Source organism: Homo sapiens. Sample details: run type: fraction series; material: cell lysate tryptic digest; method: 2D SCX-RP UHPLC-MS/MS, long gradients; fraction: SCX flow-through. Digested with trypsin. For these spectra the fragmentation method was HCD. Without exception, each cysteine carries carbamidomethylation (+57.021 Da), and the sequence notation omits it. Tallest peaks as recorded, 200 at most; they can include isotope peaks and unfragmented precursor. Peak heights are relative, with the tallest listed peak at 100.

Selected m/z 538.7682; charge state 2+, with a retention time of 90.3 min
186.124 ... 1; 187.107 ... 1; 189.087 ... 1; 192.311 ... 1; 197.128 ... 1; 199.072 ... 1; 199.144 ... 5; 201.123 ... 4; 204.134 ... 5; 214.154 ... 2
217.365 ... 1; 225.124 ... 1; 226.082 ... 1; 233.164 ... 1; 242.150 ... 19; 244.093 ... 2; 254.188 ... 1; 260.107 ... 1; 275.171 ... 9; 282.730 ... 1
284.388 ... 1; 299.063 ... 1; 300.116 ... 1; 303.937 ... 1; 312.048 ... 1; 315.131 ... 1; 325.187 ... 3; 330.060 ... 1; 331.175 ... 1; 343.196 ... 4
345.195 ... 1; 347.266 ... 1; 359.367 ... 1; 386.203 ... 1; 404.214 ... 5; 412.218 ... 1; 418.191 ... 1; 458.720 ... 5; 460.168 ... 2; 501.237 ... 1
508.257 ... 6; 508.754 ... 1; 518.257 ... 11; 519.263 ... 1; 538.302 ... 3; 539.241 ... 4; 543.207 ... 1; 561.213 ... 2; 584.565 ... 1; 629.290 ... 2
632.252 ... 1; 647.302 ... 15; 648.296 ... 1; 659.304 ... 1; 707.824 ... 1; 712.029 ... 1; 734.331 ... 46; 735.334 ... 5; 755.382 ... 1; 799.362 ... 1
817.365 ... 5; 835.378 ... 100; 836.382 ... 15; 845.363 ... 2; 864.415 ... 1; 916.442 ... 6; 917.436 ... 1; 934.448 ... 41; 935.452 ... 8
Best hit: [Carbamyl]-VVTSENEAGK
Confidence in the match: firm
Close rivals: none close
Mods: carbamylation on the N-terminus; Elemental formula: C43H73N13O19; Calculated monoisotopic mass: 1075.5146 Da; Mass error: +6.8 ppm; Explained intensity: 86%; Backbone bonds with an ion: 8 of 9; Neutral mass: 1075.522 Da; Order not fixed by the main ion series: G9-K10
Peak assignments:
204.134	y2
275.171	y3
404.214	y4
518.257	y5
647.302	y6
734.331	y7
835.378	y8
418.191	y8^2
934.448	y9
242.150	b2
343.196	b3
186.124	y2-18
187.107	y2-17
386.203	y4-18
629.290	y6-18
817.365	y8-18
916.442	y9-18
458.720	y9-18^2
325.187	b3-18
412.218	b4-18
214.154	a2
189.087	int. TS
201.123	int. VT
226.082	int. EN-18
244.093	int. EN
315.131	int. NEA
460.168	int. SENE
519.263	y5 13C
735.334	y7 13C
836.382	y8 13C
935.452	y9 13C